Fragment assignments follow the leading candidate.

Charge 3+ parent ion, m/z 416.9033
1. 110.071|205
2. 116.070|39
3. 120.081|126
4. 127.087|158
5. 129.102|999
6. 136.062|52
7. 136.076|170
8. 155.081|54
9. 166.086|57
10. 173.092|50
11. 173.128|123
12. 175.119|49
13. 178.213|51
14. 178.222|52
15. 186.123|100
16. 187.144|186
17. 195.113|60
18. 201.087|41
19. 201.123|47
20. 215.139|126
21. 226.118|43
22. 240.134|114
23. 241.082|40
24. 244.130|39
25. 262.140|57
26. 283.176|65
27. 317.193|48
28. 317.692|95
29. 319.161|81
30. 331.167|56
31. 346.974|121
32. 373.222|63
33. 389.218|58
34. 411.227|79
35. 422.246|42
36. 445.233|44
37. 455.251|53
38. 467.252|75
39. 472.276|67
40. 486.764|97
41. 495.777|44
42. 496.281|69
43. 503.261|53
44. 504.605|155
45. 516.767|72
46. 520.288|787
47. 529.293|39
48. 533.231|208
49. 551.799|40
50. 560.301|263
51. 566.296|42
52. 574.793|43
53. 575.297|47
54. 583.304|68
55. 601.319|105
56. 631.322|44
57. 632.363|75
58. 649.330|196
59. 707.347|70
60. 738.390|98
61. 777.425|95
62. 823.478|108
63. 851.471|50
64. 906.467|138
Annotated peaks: immonium F at 120.081, y1 at 166.086, y6++ at 389.218, precursor-NH3+++ at 411.227, b4-NH3 at 455.251, b4 at 472.276, y4-NH3 at 503.261, y4 at 520.288, y9-H2O++ at 551.799, y5-H2O at 631.322, y5 at 649.330, y6 at 777.425, y7 at 906.467
Leading candidate: KTLEKEPRTF
P(correct): 0.99
Also possible: none close
Mods: none
Precursor error: +0.5 ppm
Protein match: Peroxiredoxin-like 2A (PRXL2A, Q9BRX8)
Species: Homo sapiens
Measured neutral mass: 1247.688 Da
Stretches of unproven order: K1-L3, P7-T9

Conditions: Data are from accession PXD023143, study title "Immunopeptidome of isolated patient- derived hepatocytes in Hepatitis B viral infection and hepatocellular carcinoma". Material from Homo sapiens was analysed. Conditions of this sample: extract: HLA-I bound peptides (immunoprecipitation). Digestion protocol: none (no protease). The mass spectrometer used was Orbitrap Fusion Lumos, with HCD as the fragmentation method.